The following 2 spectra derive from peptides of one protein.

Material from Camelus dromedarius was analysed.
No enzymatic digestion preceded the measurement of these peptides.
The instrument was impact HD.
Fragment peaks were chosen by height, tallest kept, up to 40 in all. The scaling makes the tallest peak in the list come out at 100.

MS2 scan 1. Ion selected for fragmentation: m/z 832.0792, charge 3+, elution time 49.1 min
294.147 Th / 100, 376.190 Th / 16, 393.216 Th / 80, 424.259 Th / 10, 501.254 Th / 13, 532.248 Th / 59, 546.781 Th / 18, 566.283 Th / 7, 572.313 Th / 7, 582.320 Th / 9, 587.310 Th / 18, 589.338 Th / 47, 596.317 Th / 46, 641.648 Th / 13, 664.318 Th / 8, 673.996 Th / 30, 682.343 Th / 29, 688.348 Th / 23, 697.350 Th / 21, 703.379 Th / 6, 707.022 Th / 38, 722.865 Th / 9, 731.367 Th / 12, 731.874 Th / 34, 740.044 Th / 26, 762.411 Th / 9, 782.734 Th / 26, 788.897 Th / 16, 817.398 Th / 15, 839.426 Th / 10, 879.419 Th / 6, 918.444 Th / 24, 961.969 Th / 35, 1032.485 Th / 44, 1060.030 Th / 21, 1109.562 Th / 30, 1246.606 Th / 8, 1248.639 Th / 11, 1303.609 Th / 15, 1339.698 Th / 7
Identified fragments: y5 (532.248); y6 +R (688.348); y7 +E (817.398); y8 +T (918.444); y9 +N (1032.485); y10²⁺ +V (566.283); y11 +D (1246.606); y12 +G (1303.609); b4 (501.254); b5 +Y (664.318); b9²⁺ (546.781); b10²⁺ +V (596.317); b11 +G (1248.639); b12²⁺ +D (682.343); b13²⁺ +V (731.874); b14²⁺ +N (788.897); b15²⁺ +T (839.426); b10-H2O²⁺ (587.310); b13-H2O²⁺ (722.865)
Candidates: {"IYSHYKQATVGDVNTERPGMLD": 0.99}

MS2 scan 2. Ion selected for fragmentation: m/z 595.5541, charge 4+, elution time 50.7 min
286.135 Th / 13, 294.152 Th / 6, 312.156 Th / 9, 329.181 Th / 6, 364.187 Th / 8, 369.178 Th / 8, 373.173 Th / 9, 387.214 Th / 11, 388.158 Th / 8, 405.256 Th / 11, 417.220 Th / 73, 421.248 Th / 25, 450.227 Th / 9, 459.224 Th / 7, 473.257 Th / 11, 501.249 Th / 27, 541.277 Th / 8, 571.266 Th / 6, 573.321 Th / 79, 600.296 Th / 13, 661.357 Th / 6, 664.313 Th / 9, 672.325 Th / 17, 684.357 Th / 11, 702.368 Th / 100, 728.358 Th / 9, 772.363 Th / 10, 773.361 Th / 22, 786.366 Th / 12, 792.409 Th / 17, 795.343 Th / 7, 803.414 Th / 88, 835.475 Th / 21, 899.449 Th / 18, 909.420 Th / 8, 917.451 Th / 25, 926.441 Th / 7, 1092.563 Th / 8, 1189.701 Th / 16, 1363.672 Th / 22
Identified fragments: y4 (417.220); y5 +R (573.321); y6 +E (702.368); y7 +T (803.414); y8 +N (917.451); b3 +IYS (364.187); b4 +H (501.249); b5 +Y (664.313); b6 +K (792.409); b9 +QAT (1092.563); b12 +VGD (1363.672); y6-H2O (684.357); y8-H2O (899.449); y8-H2O²⁺ (450.227); a4 (473.257); int(TVGD) (373.173)
Candidates: {"IYSHYKQATVGDVNTERPGML": 0.99}

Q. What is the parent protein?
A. Acyl-CoA-binding protein (Cadr_000006694, A0A5N4E7I5).

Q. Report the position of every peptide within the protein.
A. IYSHYKQATVGDVNTERPGML (28-48), IYSHYKQATVGDVNTERPGMLD (28-49).

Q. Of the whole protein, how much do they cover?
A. The sequence coverage is 22 of 87 residues, equal to 25%.